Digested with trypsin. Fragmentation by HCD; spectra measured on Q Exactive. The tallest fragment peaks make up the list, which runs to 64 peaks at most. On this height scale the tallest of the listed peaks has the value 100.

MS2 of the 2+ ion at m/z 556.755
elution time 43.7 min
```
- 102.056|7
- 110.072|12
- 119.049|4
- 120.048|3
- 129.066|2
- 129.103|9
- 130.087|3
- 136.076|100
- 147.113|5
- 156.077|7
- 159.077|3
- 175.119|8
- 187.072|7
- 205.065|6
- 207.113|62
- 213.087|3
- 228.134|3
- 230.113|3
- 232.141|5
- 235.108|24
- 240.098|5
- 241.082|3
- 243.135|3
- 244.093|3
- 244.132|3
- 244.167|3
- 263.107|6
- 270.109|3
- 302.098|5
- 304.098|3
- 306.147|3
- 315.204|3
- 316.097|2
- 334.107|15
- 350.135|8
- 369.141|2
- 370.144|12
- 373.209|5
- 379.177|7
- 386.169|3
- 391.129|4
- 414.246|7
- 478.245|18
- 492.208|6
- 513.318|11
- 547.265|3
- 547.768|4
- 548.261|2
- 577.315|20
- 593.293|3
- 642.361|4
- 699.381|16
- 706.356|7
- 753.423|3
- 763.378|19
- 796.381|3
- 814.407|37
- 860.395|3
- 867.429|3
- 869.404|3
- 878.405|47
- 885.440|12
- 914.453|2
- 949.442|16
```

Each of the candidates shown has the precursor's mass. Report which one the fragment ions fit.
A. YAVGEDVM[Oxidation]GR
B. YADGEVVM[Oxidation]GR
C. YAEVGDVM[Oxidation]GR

The answer is B.

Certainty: very strong
Peak identities:
imm. E 102.056
imm. Y 136.076
AD-28 internal 159.077
y1 175.119
AD internal 187.072
M[Oxidation]G internal 205.065
a2 207.113
y2 232.141
b2 235.108
ADG internal 244.093
DGE internal 302.098
b3 350.135
y3 379.177
y4-64 414.246
y4 478.245
y5-64 513.318
y5 577.315
y6-64 642.361
y7-64 699.381
y6 706.356
y7 763.378
y8-64 814.407
y8-18 860.395
y8 878.405
y9-64 885.440
y9 949.442